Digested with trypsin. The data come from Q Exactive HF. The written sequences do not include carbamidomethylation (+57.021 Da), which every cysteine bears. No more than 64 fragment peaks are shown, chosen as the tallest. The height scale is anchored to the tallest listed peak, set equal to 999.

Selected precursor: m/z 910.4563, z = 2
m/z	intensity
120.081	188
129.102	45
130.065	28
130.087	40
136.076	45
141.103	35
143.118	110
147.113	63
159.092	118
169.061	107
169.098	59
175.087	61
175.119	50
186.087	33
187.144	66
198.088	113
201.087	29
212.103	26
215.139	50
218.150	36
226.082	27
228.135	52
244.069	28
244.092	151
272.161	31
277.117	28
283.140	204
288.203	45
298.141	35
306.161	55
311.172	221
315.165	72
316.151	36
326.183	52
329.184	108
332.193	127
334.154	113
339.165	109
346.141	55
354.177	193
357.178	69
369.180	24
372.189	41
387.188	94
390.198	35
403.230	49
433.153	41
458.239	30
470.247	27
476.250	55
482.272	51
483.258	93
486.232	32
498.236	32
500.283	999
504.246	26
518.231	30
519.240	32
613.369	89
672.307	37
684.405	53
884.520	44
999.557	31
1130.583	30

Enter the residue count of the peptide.
Number of residues: 17.

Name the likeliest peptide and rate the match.
EGGIFWMDSLAIPANAK [near certain]

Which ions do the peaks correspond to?
ion	m/z
y(5)	500.283
int. PAN	283.140
int. PANA	354.177
F immonium	120.081
b(3)	244.092
y(3)	332.193
W immonium	159.092
int. FW	334.154
b(4)-H2O	339.165
a(4)	329.184
b(2)-H2O	169.061
int. DSLA	387.188
y(5)-NH3	483.258
y(6)	613.369
y(3)-NH3	315.165
b(4)	357.178
y(1)	147.113
int. PA	169.098
int. FW-CO	306.161
a(5)	476.250
y(7)	684.405
int. GGI	228.135
y(4)	403.230
y(1)-H2O	129.102
y(9)	884.520
int. WMD	433.153
y(1)-NH3	130.087
y(2)	218.150
int. DSL	316.151
int. DSL-H2O	298.141
int. PA-CO	141.103
int. AN	186.087
b(5)-H2O	486.232
int. SLA	272.161
y(11)	1130.583
b(3)-H2O	226.082
b(5)	504.246

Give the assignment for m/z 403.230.
The peak at m/z 403.230 is y(4): the last 4 residues (ANAK), charge 1+.

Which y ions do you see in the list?
y1, y2, y3, y4, y5, y6, y7, y9 and y11.

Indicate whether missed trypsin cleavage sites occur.
No, none.

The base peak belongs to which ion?
The peak at m/z 500.283 comes from y(5), that is, the last 5 residues (PANAK), charge 1+.